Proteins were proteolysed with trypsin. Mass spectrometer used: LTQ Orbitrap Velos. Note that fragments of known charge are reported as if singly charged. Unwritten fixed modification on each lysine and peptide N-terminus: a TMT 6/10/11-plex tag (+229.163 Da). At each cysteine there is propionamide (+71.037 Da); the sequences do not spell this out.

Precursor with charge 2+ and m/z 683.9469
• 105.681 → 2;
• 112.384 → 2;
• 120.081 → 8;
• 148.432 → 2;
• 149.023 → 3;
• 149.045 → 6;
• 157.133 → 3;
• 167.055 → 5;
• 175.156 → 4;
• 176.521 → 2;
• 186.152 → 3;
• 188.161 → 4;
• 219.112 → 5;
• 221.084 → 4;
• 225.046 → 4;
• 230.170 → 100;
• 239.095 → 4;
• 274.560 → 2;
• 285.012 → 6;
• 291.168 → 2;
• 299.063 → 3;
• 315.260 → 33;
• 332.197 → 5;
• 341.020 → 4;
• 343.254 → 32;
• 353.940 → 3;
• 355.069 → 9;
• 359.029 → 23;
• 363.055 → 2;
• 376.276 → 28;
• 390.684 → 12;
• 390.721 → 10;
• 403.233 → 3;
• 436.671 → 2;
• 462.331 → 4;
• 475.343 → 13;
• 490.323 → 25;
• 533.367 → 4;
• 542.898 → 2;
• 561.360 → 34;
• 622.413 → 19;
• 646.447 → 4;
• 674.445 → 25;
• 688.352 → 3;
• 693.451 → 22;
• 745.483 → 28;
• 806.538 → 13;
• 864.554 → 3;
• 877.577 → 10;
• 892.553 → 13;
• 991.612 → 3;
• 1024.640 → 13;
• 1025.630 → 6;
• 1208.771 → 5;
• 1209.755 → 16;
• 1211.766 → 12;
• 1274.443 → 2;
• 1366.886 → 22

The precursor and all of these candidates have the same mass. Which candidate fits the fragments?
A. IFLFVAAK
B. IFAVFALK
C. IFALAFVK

Answer: C
The b and y ion matches total 6 for A, 8 for B and 14 for C.

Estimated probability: 99%
Ion assignments:
230.170 → cleaved tag
561.360 → b3
315.260 → a1
343.254 → b1
745.483 → b5
376.276 → y1
490.323 → b2
674.445 → b4
693.451 → y4
1366.886 → prec
622.413 → y3
806.538 → y5
475.343 → y2
892.553 → b6
1024.640 → y7
877.577 → y6
120.081 → imm. F
332.197 → internal-FAL
219.112 → internal-FA
533.367 → a3
646.447 → a4
462.331 → a2
991.612 → b7
864.554 → a6
403.233 → internal-FALA